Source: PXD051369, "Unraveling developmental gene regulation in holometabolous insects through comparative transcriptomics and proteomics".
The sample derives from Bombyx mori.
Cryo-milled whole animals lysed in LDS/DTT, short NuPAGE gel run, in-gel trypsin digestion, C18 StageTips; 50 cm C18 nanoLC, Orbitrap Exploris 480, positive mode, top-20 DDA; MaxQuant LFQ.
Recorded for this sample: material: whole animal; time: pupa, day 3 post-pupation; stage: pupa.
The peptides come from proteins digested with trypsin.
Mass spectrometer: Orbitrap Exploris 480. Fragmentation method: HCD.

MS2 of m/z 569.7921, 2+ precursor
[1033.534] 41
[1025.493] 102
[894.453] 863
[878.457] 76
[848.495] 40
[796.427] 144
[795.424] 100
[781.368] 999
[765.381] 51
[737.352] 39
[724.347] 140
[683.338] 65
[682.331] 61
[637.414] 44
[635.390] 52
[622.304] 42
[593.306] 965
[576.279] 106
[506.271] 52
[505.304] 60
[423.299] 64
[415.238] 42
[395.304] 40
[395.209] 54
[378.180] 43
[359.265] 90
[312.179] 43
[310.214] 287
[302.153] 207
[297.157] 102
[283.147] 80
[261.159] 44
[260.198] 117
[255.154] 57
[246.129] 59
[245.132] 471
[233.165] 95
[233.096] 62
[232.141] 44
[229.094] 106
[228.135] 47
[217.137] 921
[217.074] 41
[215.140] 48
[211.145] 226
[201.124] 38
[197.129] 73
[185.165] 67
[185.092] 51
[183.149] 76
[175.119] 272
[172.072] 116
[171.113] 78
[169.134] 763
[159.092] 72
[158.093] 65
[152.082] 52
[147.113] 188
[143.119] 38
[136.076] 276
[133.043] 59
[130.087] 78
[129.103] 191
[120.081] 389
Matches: {"LMIGMPTYGR": "firm"}
Mods: none | Elemental formula: C50H83N13O13S2 | Calculated mass: 1137.5675 Da | Precursor mass error: +1.9 ppm | Bond coverage: 8 of 9 | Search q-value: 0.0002 | Precursor neutral mass: 1137.570 Da
Ions assigned: 136.076: imm. Y, 143.119: internal IG-CO, 158.093: y1-NH3, 171.113: internal IG, 175.119: y1, 217.137: a2, 232.141: y2, 245.132: b2, 297.157: y5 2+, 302.153: internal MIG, 378.180: y3-NH3, 395.209: y3, 415.238: b4, 576.279: y5-NH3, 593.306: y5, 724.347: y6, 781.368: y7, 894.453: y8, 1025.493: y9